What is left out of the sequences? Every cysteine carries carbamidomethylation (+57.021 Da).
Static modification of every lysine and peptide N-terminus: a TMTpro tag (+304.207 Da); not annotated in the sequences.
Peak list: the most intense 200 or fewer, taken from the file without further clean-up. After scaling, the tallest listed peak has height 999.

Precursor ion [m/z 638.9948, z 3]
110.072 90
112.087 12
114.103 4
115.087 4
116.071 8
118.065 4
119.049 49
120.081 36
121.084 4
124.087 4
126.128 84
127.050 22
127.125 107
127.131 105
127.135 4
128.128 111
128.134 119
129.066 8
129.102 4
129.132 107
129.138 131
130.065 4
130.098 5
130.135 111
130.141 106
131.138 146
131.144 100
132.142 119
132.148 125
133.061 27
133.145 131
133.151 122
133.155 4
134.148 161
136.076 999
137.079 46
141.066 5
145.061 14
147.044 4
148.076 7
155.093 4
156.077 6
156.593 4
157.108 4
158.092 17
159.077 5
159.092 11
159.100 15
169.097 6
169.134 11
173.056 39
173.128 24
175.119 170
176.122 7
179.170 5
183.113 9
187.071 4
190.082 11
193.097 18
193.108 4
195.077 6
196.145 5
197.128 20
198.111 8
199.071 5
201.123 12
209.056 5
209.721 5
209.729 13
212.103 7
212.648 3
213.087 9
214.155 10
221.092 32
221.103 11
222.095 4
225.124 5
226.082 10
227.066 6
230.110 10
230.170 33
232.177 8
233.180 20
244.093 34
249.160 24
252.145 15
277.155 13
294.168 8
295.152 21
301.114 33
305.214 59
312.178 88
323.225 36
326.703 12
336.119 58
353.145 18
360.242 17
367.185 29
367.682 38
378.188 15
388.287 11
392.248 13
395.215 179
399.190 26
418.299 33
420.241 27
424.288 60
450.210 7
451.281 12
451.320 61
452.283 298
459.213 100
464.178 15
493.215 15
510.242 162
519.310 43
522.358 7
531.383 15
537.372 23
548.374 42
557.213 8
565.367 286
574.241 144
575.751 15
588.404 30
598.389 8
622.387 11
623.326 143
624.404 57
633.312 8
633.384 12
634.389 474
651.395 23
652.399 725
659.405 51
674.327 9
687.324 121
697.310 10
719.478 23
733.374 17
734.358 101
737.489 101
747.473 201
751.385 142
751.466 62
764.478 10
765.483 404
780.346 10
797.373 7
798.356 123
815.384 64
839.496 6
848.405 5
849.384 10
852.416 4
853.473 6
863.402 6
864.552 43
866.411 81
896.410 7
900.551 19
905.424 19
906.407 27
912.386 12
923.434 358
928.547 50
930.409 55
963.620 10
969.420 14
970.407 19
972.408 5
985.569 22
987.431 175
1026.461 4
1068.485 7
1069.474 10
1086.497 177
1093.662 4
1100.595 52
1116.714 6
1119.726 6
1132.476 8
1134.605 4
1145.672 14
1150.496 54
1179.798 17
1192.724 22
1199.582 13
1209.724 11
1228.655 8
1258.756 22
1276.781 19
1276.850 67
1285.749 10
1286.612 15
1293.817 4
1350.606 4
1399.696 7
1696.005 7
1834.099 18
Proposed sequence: FLSLYGDQLDM[Oxidation]HR
Confidence in the match: 0.99
Bond coverage: 12 of 12; Protein: Isochorismatase domain-containing protein 1 (ISOC1, A0A9F2NA41); Location: 111-123; Protein's organism: Python bivittatus; Precursor neutral mass: 1913.963 Da; Order not fixed by the main ion series: none
Marked peaks: Imm-H 110.072 | Imm-R-NH3 112.087 | Imm-F 120.081 | Imm-F isotope 121.084 | reporter ion 126.128 | reporter ion 127.125 | reporter ion 127.131 | reporter ion 127.135 | reporter ion 128.128 | reporter ion 128.134 | reporter ion 129.132 | reporter ion 129.138 | reporter ion 130.135 | reporter ion 130.141 | reporter ion 131.138 | reporter ion 131.144 | reporter ion 132.142 | reporter ion 132.148 | reporter ion 133.145 | reporter ion 133.151 | reporter ion 133.155 | reporter ion 134.148 | Imm-Y 136.076 | Imm-Y isotope 137.079 | int GD-CO 145.061 | y2^2+ 156.593 | y1-H2O 157.108 | y1-NH3 158.092 | int GD 173.056 | int LS-CO 173.128 | y1 175.119 | y1 isotope 176.122 | int LS-H2O 183.113 | int YG-CO 193.097 | y3-CH4SO^2+ 198.111 | int LS 201.123 | int YG 221.092 | int YG isotope 222.095 | y3^2+ 230.110 | int DQ 244.093 | int LY-CO 249.160 | int LY 277.155 | y2-H2O 294.168 | y2-NH3 295.152 | int GDQ 301.114 | cleaved tag 305.214 | y2 312.178 | int YGD 336.119 | y3-CH4SO 395.215 | y6-H2O^2+ 399.190 | a1 424.288 | b1 452.283 | y3 459.213 | int YGDQ 464.178 | y4-CH4SO 510.242 | a2 537.372 | y4-NH3 557.213 | b2 565.367 | y4 574.241 | y9^2+ 575.751 | y5-CH4SO 623.326 | a3 624.404 | b3-H2O 634.389 | b3 652.399 | y5 687.324 | a4 737.489 | b4-H2O 747.473 | y6-CH4SO 751.385 | b4 765.483 | y6-H2O 797.373 | y6-NH3 798.356 | y6 815.384 | y7-CH4SO 866.411 | a5 900.551 | y8-CH4SO 923.434 | b5 928.547 | y7 930.409 | y8-H2O 969.420 | y8-NH3 970.407 | b6 985.569 | y8 987.431 | y9-CH4SO 1086.497 | b7 1100.595 | y9-H2O 1132.476 | y9 1150.496 | y10-CH4SO 1199.582 | b8 1228.655 | y11-CH4SO 1286.612 | y11 1350.606 | y12-CH4SO 1399.696

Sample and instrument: Derived from Python bivittatus. Recorded for this sample: material: heart ventricle tissue; mixed: pooled feeding timepoints (TMT multiplex). Proteolytic enzyme: trypsin. Mass spectrometer used: Q Exactive HF-X. These are deconvoluted peaks, so an ion of higher charge, the precursor included, can appear at its 1+ m/z.